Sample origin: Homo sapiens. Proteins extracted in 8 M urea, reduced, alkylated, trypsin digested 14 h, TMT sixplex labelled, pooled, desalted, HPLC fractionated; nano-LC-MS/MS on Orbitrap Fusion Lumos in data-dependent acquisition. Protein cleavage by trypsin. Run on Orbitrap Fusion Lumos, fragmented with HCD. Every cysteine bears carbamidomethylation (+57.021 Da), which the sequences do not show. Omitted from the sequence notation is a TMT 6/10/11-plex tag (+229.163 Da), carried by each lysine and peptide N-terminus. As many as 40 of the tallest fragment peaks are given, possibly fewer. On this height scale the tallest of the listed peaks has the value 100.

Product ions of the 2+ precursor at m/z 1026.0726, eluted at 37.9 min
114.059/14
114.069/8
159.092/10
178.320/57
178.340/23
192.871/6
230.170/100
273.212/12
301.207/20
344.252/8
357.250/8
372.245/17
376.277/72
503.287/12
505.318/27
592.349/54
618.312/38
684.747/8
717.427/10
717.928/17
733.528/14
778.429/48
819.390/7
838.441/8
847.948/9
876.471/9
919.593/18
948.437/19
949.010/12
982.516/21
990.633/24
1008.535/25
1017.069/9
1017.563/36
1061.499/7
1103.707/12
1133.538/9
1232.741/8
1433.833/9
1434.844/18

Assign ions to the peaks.
376.277 [y1+], 733.528 [y2+], 919.593 [y4+], 990.633 [y5+], 1103.707 [y6+], 1232.741 [y7+], 1433.833 [y9+], 717.427 [y9++], 301.207 [b1+], 372.245 [b2+], 503.287 [b3+], 618.312 [b4+], 819.390 [b6+], 948.437 [b7+], 1061.499 [b8+], 838.441 [b12++], 273.212 [a1+], 344.252 [a2+], 1017.069 [precursor-H2O++], 1017.563 [precursor-NH3++], 230.170 [intact tag], 717.928 [y9++ 13C]

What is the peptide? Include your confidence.
AAMDNSEIAGEKK
ID confidence: 99%

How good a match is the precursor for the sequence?
The error is -1.5 ppm, given a calculated m/z of 1026.0741.

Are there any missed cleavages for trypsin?
1, namely after K12.

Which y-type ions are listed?
y1, y2, y4, y5, y6, y7 and y9.